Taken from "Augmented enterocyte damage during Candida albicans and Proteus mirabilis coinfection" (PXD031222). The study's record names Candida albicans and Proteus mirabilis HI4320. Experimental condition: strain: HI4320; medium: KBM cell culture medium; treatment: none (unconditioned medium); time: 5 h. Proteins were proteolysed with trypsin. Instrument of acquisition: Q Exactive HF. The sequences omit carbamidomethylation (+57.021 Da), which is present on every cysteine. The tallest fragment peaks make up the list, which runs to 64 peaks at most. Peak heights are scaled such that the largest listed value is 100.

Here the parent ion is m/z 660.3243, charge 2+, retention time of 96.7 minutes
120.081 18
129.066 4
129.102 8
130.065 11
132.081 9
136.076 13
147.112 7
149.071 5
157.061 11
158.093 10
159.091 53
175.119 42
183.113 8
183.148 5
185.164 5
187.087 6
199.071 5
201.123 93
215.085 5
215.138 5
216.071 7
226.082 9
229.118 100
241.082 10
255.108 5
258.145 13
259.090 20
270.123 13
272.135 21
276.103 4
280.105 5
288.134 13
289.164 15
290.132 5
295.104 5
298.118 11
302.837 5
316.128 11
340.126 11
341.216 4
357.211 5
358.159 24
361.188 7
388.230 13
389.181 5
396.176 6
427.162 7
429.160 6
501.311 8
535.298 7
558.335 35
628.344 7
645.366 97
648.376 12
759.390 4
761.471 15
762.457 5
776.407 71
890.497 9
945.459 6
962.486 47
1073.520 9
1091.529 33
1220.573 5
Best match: VEEWMSGLVNR 99%
Modifications: none
Calculated mass: 1318.6340 Da
Mass error: +0.1 ppm
Explained intensity: 74%
Cleavages seen: 10 of 10
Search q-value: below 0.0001
Protein's organism: Proteus mirabilis
Residues whose order the peaks leave open: none
Interpreted peaks: {"b2": 229.118, "y6": 645.366, "a2": 201.123, "y7": 776.407, "imm. W": 159.091, "y8": 962.486, "y1": 175.119, "y5": 558.335, "y9": 1091.529, "b3": 358.159, "y2-NH3": 272.135, "int. EE": 259.090, "y2": 289.164, "int. SGL": 258.145, "int. EW-CO": 288.134, "y3": 388.230, "int. EW": 316.128, "int. EW-H2O": 298.118, "y1-NH3": 158.093, "int. EE-H2O": 241.082, "y9-H2O": 1073.520, "y4": 501.311, "y6-NH3": 628.344, "y8-NH3": 945.459, "y10": 1220.573, "int. SGLV": 357.211, "int. MSG": 276.103}